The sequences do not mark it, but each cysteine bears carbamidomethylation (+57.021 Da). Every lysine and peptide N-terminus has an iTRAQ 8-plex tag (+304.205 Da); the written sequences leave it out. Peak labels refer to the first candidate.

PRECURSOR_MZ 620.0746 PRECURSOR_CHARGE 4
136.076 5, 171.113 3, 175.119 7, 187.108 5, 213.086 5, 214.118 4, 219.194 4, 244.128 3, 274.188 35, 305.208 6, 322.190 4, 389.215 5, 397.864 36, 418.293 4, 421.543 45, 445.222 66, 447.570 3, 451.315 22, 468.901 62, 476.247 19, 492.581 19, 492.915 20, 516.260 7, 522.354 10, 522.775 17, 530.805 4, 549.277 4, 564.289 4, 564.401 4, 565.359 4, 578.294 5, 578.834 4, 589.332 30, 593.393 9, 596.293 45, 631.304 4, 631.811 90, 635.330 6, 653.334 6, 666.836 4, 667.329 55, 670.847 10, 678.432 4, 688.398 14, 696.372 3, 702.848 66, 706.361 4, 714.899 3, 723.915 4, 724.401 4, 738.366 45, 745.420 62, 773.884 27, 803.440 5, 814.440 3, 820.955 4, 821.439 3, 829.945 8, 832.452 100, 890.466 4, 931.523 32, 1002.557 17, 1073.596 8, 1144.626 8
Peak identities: 832.452 -> y8+; 631.811 -> b9++; 702.848 -> b11++; 745.420 -> y7+; 667.329 -> b10++; 596.293 -> b8++; 738.366 -> b12++; 274.188 -> y2+; 931.523 -> y9+; 589.332 -> y5+; 773.884 -> b13++; 476.247 -> y4+; 1002.557 -> y10+; 522.775 -> b7++; 688.398 -> y6+; 1144.626 -> y12+; 1073.596 -> y11+; 175.119 -> y1+; 389.215 -> y3+; 803.440 -> b4+; 187.108 -> int. VS; 214.118 -> int. AAA; 890.466 -> b5+; 171.113 -> int. AV; 244.128 -> int. VSG; 814.440 -> y8-H2O+
Suggested sequence: THLM[Oxidation]SPGM[Oxidation]AAAAAVSGVISDVR, probability 99%
PTMs: oxidation on M4 and oxidation on M8 | Molecular formula: C97[13C]7H177N30[15N]O34S2 | Calculated monoisotopic mass: 2476.2721 Da | Mass error: -1.1 ppm | Share of listed intensity explained: 63% | Backbone bonds with an ion: 17 of 21 | Precursor neutral mass: 2476.269 Da | Stretches of unproven order: T1-M4, P6-G7

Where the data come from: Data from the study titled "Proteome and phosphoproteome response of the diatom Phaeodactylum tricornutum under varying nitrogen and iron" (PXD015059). The origin of the sample is Phaeodactylum tricornutum. Experimental condition: material: cells. Enzyme: trypsin. For these measurements the instrument was LTQ Orbitrap Velos.